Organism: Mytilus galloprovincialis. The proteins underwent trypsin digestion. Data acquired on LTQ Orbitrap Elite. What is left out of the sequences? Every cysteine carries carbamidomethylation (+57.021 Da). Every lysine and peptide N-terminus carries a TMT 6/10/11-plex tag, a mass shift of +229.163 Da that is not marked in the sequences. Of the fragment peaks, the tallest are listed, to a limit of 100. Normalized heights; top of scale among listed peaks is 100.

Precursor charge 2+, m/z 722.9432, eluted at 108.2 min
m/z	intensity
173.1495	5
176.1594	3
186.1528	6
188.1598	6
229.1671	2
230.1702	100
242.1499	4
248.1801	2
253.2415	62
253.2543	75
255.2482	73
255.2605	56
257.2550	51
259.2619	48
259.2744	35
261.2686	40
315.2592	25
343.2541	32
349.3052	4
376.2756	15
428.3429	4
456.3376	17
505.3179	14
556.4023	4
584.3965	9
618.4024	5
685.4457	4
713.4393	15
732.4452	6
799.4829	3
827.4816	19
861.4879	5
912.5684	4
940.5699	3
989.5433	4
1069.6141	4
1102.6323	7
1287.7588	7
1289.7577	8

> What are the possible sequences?
LLQENIEK
Confidence in the match: 99%
Other contenders: none in contention

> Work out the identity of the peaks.
m/z 376.28: y1
m/z 505.32: y2
m/z 618.40: y3
m/z 732.45: y4
m/z 861.49: y5
m/z 989.54: y6
m/z 1102.63: y7
m/z 343.25: b1
m/z 456.34: b2
m/z 584.40: b3
m/z 713.44: b4
m/z 827.48: b5
m/z 940.57: b6
m/z 1069.61: b7
m/z 315.26: a1
m/z 428.34: a2
m/z 556.40: a3
m/z 685.45: a4
m/z 799.48: a5
m/z 912.57: a6
m/z 230.17: cleaved tag